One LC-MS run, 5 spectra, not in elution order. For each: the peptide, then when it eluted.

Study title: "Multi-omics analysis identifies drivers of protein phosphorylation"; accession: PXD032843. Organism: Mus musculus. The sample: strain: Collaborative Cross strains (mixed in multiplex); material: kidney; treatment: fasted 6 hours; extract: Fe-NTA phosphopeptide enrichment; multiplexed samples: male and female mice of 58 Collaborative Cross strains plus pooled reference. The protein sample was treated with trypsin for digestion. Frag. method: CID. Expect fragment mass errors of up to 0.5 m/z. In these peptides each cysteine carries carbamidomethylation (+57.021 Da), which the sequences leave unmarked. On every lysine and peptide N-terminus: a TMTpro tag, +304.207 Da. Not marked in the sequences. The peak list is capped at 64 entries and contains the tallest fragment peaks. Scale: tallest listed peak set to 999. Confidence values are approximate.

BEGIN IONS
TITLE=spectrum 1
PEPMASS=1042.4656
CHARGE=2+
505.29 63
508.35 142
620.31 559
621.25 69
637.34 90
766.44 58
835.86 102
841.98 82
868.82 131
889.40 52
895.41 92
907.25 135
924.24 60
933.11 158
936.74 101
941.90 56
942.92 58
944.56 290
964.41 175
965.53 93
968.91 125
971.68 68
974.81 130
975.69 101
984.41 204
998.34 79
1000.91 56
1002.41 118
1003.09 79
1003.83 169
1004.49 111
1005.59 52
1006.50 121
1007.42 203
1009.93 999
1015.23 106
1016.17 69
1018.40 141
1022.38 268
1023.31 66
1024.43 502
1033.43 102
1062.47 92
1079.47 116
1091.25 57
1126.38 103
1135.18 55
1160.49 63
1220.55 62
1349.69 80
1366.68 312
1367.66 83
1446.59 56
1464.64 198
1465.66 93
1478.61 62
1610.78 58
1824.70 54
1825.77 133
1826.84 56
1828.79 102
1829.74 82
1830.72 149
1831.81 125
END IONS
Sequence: AEDGTEDS(+79.97)EEEGK (prob. 99%)
Explained peaks: 505.29 = b2; 508.35 = y2; 620.31 = b3; 621.25 = b3 M+1; 637.34 = y3; 766.44 = y4; 889.40 = b6-18; 895.41 = y5; 964.41 = y6-98; 965.53 = y6-98 M+1; 1004.49 = b7-18; 1005.59 = b7-18 M+1; 1022.38 = b7; 1023.31 = b7 M+1; 1033.43 = precursor-18^2; 1062.47 = y6; 1079.47 = y7-98; 1160.49 = y7-17; 1220.55 = b9-98; 1349.69 = b10-98; 1366.68 = y10-98; 1367.66 = y10-98 M+1; 1446.59 = y10-18; 1464.64 = y10; 1465.66 = y10 M+1; 1478.61 = b11-98; 1610.78 = y12-98
RT (min): 11.0

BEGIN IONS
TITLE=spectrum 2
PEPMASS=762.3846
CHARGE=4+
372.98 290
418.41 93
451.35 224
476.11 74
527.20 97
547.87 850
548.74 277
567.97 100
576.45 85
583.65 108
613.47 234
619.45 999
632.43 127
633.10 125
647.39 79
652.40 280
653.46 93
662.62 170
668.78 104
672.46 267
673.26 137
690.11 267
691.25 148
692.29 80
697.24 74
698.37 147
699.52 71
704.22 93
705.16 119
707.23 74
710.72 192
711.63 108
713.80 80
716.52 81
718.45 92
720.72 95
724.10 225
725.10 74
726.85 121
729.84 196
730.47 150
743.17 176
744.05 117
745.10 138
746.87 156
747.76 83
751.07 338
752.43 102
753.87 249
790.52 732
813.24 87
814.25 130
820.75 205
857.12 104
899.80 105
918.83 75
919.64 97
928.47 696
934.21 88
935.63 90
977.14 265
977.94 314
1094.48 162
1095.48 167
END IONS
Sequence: ISFPANCPDTM(+15.99)ASAPIAAS(+79.97)PPVK (prob. 98%)
Explained peaks: 372.98 = y4^2; 418.41 = b1; 451.35 = y1; 547.87 = b7^2; 647.39 = y3; 652.40 = b3; 653.46 = b3 M+1; 662.62 = y11-98^2; 746.87 = y12^2; 820.75 = y13^2 or b5; 857.12 = b13^2; 928.47 = y15^2; 977.14 = y16^2; 1094.48 = b7
RT (min): 89.8

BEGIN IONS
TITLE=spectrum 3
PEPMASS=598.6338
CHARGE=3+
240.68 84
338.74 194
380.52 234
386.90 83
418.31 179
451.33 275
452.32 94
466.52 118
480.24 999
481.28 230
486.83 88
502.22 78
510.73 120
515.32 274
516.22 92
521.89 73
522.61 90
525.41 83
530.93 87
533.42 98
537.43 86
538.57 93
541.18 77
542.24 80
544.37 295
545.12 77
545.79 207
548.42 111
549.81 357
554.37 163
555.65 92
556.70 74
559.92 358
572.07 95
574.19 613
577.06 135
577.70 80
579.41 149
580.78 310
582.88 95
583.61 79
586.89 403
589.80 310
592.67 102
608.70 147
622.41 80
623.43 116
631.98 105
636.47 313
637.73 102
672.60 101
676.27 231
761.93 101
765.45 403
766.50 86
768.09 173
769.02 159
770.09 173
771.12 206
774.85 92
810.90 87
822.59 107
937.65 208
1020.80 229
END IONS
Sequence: LFAEGDT(+79.97)PVPHAR (prob. 99%)
Explained peaks: 240.68 = y4^2; 338.74 = y6^2; 418.31 = b1; 480.24 = y4; 481.28 = y4 M+1; 486.83 = y8^2; 510.73 = b7-98^2; 515.32 = y9^2; 530.93 = y10-98^2; 537.43 = a2; 559.92 = b7^2; 579.41 = y5; 592.67 = precursor-18^3; 636.47 = b3; 765.45 = b4; 766.50 = b4 M+1; 774.85 = b11^2; 822.59 = b5
RT (min): 51.2

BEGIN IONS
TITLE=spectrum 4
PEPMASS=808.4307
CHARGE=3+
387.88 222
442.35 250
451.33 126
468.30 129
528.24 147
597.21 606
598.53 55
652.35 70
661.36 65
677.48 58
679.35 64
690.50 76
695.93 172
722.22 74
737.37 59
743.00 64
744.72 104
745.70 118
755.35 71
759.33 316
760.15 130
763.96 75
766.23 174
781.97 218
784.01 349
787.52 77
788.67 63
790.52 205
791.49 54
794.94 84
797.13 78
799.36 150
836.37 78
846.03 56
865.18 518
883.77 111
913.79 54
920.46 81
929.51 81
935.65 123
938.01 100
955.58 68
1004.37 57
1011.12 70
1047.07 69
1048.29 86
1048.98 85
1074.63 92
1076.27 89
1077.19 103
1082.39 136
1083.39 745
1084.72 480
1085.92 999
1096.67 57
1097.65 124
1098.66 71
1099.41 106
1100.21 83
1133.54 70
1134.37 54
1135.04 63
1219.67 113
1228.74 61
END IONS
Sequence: YEPAAVS(+79.97)EHGDKK (prob. 99%)
Explained peaks: 442.35 = y2^2; 451.33 = y1; 468.30 = b1 or b6^2; 597.21 = b2; 661.36 = y6^2; 695.93 = y7-98^2; 722.22 = b11-98^2; 744.72 = y7^2; 836.37 = b5; 865.18 = y11-98^2 or y10^2; 883.77 = y2; 929.51 = y12-98^2; 935.65 = b6; 938.01 = b12-98^2; 1133.54 = b8-98; 1134.37 = b8-98 M+1
RT (min): 26.9

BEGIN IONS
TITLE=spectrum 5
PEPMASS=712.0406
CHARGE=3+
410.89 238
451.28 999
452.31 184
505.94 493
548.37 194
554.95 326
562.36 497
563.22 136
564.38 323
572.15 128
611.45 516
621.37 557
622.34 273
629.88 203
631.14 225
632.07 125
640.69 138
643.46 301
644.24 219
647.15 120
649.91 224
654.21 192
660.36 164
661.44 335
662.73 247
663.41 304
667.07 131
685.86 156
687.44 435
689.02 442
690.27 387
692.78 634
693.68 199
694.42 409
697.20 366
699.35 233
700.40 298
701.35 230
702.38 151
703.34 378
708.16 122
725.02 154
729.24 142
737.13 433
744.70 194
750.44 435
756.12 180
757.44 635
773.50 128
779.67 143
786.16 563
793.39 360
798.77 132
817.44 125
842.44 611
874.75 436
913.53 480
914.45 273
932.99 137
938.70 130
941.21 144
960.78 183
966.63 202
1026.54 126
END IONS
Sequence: S(+79.97)QELHELYEGLK (prob. 99%)
Explained peaks: 451.28 = y1; 452.31 = y1 M+1; 505.94 = b6-98^2; 554.95 = b6^2; 562.36 = b7-98^2; 564.38 = y2; 611.45 = b7^2; 621.37 = y3; 622.34 = y3 M+1; 647.15 = y8^2; 692.78 = b8^2; 703.34 = y9^2; 729.24 = b3; 737.13 = b10-98^2; 750.44 = y4; 757.44 = b9^2; 786.16 = b10^2; 793.39 = b11-98^2; 842.44 = b11^2 or b4; 913.53 = y5; 914.45 = y5 M+1; 1026.54 = y6
RT (min): 83.2